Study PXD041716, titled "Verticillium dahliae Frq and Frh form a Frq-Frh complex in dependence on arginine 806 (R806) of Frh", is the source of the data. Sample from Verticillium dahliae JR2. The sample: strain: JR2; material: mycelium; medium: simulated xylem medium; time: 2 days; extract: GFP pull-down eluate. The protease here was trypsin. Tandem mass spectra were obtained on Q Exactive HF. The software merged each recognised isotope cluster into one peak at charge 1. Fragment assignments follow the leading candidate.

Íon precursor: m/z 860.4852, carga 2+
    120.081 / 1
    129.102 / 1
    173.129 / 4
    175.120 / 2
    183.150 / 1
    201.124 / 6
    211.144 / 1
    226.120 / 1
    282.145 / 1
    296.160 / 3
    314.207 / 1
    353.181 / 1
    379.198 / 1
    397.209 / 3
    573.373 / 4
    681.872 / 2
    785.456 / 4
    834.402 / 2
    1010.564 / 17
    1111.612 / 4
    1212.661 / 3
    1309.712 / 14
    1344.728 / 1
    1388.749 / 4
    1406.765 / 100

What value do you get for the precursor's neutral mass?
Subtract 1.00728 from the m/z and multiply the result by 2: 1718.956 Da.

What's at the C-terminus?
Arginine, R.

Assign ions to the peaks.
175.120 y1 +R, 573.373 y5, 785.456 y7 +PD, 1010.564 y9 +PQ, 1111.612 y10 +T, 1212.661 y11 +T, 1309.712 y12 +P, 1406.765 y13 +P, 201.124 b2 +SL, 314.207 b3 +L, 1388.749 y13-H2O, 173.129 a2, 183.150 internal-LP-CO, 211.144 internal-LP, 226.120 internal-PQ, 296.160 internal-PPT, 397.209 internal-PPTT

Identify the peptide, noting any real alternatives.
SLLPPTTPQPDATLLR - 99%

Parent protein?
phosphoserine transaminase (VDGE_08382, A0A444RP00), residues 265 to 280 (not unique: other genes encoding it, 1).

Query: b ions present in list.
b2 and b3.

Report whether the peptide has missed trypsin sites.
No, none.